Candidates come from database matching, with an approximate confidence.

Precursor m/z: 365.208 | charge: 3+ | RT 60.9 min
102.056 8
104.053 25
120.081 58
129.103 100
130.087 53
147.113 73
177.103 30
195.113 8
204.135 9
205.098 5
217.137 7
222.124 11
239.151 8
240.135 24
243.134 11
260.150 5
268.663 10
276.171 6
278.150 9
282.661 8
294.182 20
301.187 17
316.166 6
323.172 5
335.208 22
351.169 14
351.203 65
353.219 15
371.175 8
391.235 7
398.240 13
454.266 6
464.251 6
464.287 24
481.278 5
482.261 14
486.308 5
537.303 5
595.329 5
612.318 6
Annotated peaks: 147.113: y1 | 294.182: y2 | 351.203: y3 | 464.287: y4 | 595.329: y5 | 129.103: y1-H2O | 130.087: y1-NH3 | 276.171: y2-H2O | 239.151: b2-H2O | 240.135: b2-NH3 | 353.219: b3-NH3 | 481.278: b4-H2O | 482.261: b4-NH3 | 612.318: b5-H2O | 177.103: int. GF-CO | 205.098: int. GF | 243.134: int. LE | 102.056: imm. E | 104.053: imm. M | 120.081: imm. F
Candidate: QKLEMIGFK [99%]
Modified residues: none | Formula: C50H84N12O13S | Theoretical neutral mass: 1092.6002 Da | Explained intensity: 76% | Protein match: Conserved oligomeric Golgi complex subunit 2 (Cog2, Q921L5) | Protein's organism: Mus musculus | Neutral mass: 1092.602 Da | Order not shown by the fragments: Q1-E4

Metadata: The biological source of the sample is Mus musculus. Experimental condition: fraction: SAX fraction pH 11. Cleaved with trypsin. Fragmentation used: HCD.